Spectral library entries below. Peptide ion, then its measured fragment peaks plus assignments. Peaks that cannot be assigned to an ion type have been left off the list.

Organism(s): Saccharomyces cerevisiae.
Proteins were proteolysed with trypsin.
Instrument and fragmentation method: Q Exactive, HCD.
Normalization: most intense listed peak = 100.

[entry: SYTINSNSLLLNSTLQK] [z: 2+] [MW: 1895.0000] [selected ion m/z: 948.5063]
质荷比 | 相对强度 | 归属
:--- | :--- | :---
223.108 | 27 | a2+
251.100 | 30 | b2+
334.138 | 100 | b3-H2O+
352.148 | 81 | b3+
690.376 | 66 | y6+
803.453 | 76 | y7+
916.547 | 28 | y8+
1116.655 | 22 | y10+
1230.704 | 22 | y11+
1317.726 | 23 | y12+
1431.782 | 40 | y13+
$$$$
Match confidence: 99%

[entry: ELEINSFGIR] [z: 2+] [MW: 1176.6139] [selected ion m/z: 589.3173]
质荷比 | 相对强度 | 归属
:--- | :--- | :---
84.045 | 7 | immonium E-H2O
86.097 | 100 | immonium L/I
102.055 | 24 | a1+
120.081 | 19 | immonium F
175.119 | 18 | y1+
215.139 | 63 | a2+
225.123 | 24 | b2-H2O+
228.135 | 3 | internal IN
243.133 | 23 | b2+
345.224 | 16 | y3+
354.165 | 16 | b3-H2O+
372.176 | 10 | b3+
492.292 | 11 | y4+
579.322 | 22 | y5+
676.342 | 10 | y6-NH3+
693.368 | 61 | y6+
789.419 | 3 | y7-NH3+
806.449 | 29 | y7+
935.492 | 37 | y8+
$$$$
Match confidence: 99%

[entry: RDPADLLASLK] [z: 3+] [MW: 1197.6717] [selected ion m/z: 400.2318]
质荷比 | 相对强度 | 归属
:--- | :--- | :---
84.081 | 5 | immonium K-NH3
86.097 | 100 | immonium L/I
88.040 | 5 | immonium D
129.102 | 12 | y1-H2O+
130.086 | 7 | y1-NH3+
147.112 | 18 | y1+
201.123 | 5 | y4-NH3++
229.118 | 3 | internal DL
260.198 | 3 | y2+
272.134 | 12 | b2+
347.227 | 6 | y3+
369.187 | 19 | b3+
418.267 | 34 | y4+
440.223 | 10 | b4+
531.349 | 19 | y5+
555.254 | 54 | b5+
668.333 | 13 | b6+
$$$$
Match confidence: 99%

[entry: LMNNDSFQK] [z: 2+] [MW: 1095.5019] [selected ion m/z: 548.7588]
质荷比 | 相对强度 | 归属
:--- | :--- | :---
86.097 | 79 | immonium L/I
104.053 | 18 | immonium M
129.102 | 19 | y1-H2O+
130.086 | 10 | y1-NH3+
147.112 | 22 | y1+
217.137 | 100 | a2+
245.131 | 22 | b2+
258.142 | 5 | y2-NH3+
275.171 | 10 | y2+
422.237 | 6 | y3+
509.272 | 8 | y4+
624.299 | 8 | y5+
738.335 | 7 | y6+
835.354 | 10 | y7-NH3+
852.385 | 76 | y7+
983.417 | 23 | y8+
$$$$
Match confidence: 99%